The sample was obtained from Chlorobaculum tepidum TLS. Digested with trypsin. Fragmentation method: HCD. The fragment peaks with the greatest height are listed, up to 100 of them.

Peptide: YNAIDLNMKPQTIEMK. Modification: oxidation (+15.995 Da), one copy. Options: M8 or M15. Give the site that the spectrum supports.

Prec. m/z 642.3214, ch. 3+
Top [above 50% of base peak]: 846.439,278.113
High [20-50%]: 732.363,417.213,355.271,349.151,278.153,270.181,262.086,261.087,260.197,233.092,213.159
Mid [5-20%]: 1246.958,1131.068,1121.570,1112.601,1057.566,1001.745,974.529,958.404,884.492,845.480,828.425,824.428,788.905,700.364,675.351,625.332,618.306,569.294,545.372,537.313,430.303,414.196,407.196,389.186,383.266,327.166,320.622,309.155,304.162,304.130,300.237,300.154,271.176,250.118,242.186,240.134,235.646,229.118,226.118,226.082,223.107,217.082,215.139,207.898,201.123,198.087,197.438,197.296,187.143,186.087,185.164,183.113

Ion evidence (y2 at 278.153, y7 at 846.439 and y8 at 974.529) fits M8, not M15. It sits on M8: YNAIDLNM[+15.9949]KPQTIEMK.

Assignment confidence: 0.99
Peak assignments: {"y7": 846.439, "b2": 278.113, "y12++": 732.363, "b3": 349.151, "y2": 278.153, "b2-NH3": 261.087, "y8": 974.529, "y3-H2O": 389.186, "internal AID": 300.154, "y3": 407.196, "a2": 250.118, "internal PQTIE": 569.294, "y13++": 788.905, "y9-CH4SO": 1057.566, "internal PQT-H2O": 309.155, "y7-H2O": 828.425, "internal NAID": 414.196, "y12-CH4SO++": 700.364, "internal PQT": 327.166, "y10++": 618.306, "y14++": 824.428, "y9": 1121.570}